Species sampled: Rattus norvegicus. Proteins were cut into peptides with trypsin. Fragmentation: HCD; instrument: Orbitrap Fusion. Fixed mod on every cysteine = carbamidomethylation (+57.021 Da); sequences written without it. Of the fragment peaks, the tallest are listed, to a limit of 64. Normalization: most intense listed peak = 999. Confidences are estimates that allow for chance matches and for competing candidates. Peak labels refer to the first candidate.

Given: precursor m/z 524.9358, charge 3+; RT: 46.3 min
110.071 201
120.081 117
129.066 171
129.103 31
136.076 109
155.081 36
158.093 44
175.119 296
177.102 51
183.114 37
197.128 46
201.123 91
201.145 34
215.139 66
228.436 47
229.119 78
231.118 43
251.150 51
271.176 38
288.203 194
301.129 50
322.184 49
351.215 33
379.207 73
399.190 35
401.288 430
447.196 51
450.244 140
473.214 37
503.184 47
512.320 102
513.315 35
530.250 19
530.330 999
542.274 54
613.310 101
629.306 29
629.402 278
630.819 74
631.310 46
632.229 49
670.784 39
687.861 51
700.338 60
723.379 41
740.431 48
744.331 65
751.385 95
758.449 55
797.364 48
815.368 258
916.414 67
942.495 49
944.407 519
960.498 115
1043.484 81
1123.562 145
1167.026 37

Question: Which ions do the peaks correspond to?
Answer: y1+ +R = 175.119, y2+ +I = 288.203, y3+ +I = 401.288, y3++ = 201.145, y4+ +E = 530.330, y5+ +V = 629.402, y6+ +E = 758.449, y8+ +SD = 960.498, y9+ +Y = 1123.562, y10++ +H = 630.819, y13++ +GAL = 751.385, b2+ +AG = 129.066, b5+ +ALH = 450.244, b6+ +Y = 613.310, b7+ +S = 700.338, b8+ +D = 815.368, b9+ +E = 944.407, b10+ +V = 1043.484, y1-NH3+ = 158.093, y2-NH3+ = 271.176, y4-H2O+ = 512.320, y6-H2O+ = 740.431, y8-H2O+ = 942.495, b8-H2O+ = 797.364, a9+ = 916.414, internal EV-CO = 201.123, internal EV = 229.119, internal LH = 251.150, internal HY = 301.129, internal GALH = 379.207, imm. H = 110.071, imm. Y = 136.076

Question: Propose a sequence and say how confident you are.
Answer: AGALHYSDEVEIIR (high, 99%)

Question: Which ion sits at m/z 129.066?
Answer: The peak at m/z 129.066 is b2+: the first 2 residues (AG), charge 1+.

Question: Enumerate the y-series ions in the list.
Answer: y1, y2, y3, y4, y5, y6, y8, y9, y10 and y13.

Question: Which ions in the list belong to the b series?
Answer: b2, b5, b6, b7, b8, b9 and b10.